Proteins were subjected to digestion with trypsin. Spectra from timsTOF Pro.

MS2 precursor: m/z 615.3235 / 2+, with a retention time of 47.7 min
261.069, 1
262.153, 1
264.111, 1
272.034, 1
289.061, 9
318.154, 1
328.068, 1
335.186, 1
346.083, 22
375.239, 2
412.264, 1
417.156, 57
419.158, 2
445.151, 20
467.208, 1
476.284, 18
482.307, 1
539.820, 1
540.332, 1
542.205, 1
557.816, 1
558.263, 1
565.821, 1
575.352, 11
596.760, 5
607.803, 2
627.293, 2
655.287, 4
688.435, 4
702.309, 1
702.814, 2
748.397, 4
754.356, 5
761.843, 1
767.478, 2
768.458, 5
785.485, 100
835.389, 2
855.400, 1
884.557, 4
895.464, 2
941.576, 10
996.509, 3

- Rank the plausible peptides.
  C[Trioxidation]HGVPLVTISR
Match confidence: 0.90

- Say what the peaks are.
  785.485: y7 | 417.156: a4 | 346.083: b3 | 445.151: b4 | 476.284: y4 | 575.352: y5 | 941.576: y9 | 289.061: b2 | 754.356: b7 | 768.458: y7-NH3 | 655.287: b6 | 688.435: y6 | 884.557: y8 | 375.239: y3 | 627.293: a6 | 767.478: y7-H2O | 539.820: y10 2+ | 262.153: y2 | 328.068: b3-H2O | 542.205: b5 | 855.400: b8 | 261.069: a2

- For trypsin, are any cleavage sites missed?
  No.

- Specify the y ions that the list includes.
  y2, y3, y4, y5, y6, y7, y8, y9 and y10.